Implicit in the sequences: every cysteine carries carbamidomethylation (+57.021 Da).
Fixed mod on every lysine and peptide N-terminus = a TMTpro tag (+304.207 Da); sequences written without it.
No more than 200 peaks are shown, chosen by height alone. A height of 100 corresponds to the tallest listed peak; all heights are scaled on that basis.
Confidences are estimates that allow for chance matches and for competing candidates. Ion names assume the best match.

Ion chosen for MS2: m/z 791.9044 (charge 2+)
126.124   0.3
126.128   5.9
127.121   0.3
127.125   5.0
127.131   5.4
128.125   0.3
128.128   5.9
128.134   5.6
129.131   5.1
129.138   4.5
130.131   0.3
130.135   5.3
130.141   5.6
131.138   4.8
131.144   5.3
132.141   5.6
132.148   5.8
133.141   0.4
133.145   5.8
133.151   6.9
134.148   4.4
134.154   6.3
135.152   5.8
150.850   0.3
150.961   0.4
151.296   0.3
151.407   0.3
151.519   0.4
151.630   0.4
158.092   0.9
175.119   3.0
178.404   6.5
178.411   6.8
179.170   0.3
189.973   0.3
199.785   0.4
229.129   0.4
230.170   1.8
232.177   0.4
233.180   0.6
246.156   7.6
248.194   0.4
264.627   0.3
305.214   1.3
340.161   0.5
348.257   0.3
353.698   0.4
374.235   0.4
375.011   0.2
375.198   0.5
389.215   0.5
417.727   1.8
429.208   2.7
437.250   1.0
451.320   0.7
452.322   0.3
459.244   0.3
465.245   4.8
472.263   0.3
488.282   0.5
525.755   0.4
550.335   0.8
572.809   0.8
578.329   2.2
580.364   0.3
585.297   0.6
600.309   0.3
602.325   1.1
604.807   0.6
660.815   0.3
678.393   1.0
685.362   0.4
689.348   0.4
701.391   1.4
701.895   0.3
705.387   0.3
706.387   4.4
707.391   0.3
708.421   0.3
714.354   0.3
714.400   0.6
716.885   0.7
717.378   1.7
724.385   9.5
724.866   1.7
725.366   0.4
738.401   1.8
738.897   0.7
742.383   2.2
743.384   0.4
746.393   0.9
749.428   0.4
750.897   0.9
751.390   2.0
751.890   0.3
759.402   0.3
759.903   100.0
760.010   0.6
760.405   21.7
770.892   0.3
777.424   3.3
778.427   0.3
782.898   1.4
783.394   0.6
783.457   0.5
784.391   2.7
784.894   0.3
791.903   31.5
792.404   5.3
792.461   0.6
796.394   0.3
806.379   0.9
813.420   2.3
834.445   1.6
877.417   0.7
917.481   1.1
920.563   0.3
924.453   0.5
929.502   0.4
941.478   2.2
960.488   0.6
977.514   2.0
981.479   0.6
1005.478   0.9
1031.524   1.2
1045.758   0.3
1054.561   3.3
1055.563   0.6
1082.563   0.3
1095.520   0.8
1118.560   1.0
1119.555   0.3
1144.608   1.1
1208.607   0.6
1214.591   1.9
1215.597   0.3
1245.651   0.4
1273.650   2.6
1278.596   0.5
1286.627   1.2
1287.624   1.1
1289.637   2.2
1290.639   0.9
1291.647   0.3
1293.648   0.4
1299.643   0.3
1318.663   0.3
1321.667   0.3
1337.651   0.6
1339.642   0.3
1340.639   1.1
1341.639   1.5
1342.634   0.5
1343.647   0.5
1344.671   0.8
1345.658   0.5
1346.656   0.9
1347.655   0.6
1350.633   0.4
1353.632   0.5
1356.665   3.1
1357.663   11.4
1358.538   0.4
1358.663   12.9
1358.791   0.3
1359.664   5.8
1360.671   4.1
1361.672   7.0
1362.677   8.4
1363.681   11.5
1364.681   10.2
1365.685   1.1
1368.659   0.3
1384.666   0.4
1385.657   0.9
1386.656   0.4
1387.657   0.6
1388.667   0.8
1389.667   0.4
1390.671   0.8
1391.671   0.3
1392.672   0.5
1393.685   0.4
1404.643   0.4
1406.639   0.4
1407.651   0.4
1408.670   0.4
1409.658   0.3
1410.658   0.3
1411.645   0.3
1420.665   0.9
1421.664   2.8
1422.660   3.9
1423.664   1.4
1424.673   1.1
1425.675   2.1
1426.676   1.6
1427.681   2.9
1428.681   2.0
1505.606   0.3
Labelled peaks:
175.119  y(1) +R
246.156  y(2) +A
375.198  y(3) +E
488.282  y(4) +L
602.325  y(5) +N
806.379  y(7) +GM(+15.99)
877.417  y(8) +A
1005.478  y(9) +Q
1118.560  y(10) +L
465.245  b(1) +C
578.329  b(2) +L
706.387  b(3) +Q
777.424  b(4) +A
834.445  b(5) +G
981.479  b(6) +M(+15.99)
1095.520  b(7) +N
1208.607  b(8) +L
1337.651  b(9) +E
158.092  y(1)-NH3
229.129  y(2)-NH3
585.297  y(5)-NH3
685.362  y(6)-CH4SO
742.383  y(7)-CH4SO
813.420  y(8)-CH4SO
941.478  y(9)-CH4SO
1054.561  y(10)-CH4SO
917.481  b(6)-CH4SO
1031.524  b(7)-CH4SO
1144.608  b(8)-CH4SO
1273.650  b(9)-CH4SO
1390.671  b(10)-H2O
437.250  a(1)
550.335  a(2)
678.393  a(3)
749.428  a(4)
759.903  prec-CH4SO++
782.898  prec-H2O++
791.903  prec++
305.214  intact tag
126.124  tag reporter
126.128  tag reporter
127.121  tag reporter
127.125  tag reporter
127.131  tag reporter
128.125  tag reporter
128.128  tag reporter
128.134  tag reporter
129.131  tag reporter
129.138  tag reporter
130.131  tag reporter
130.135  tag reporter
130.141  tag reporter
131.138  tag reporter
131.144  tag reporter
132.141  tag reporter
132.148  tag reporter
133.141  tag reporter
133.145  tag reporter
133.151  tag reporter
134.148  tag reporter
134.154  tag reporter
135.152  tag reporter
707.391  b(3) M+1
743.384  y(7)-CH4SO M+1
760.405  prec-CH4SO++ M+1
778.427  b(4) M+1
783.394  prec-H2O++ M+1
792.404  prec++ M+1
1055.563  y(10)-CH4SO M+1
1119.555  y(10) M+1
1391.671  b(10)-H2O M+1
1392.672  b(10)-H2O M+2
1393.685  b(10)-H2O M+3
Plausible peptides:
1. CLQAGM(+15.99)NLEAR	90%
Mods: oxidation on M6
Formula: C58[13C]7H112N18[15N]2O21S2
Calculated monoisotopic mass: 1581.7928 Da
Precursor mass error: +0.9 ppm
Share of listed intensity explained: 64%
Cleavages seen: 10 of 10
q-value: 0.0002
Protein's organism: Homo sapiens

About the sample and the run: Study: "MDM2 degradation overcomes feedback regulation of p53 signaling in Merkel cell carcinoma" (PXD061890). Species of origin: Homo sapiens. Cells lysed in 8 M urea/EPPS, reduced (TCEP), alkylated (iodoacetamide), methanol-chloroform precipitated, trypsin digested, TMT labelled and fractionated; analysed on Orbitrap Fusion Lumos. Digestion: trypsin. MS2 spectra: HCD, acquired on Orbitrap Fusion Lumos.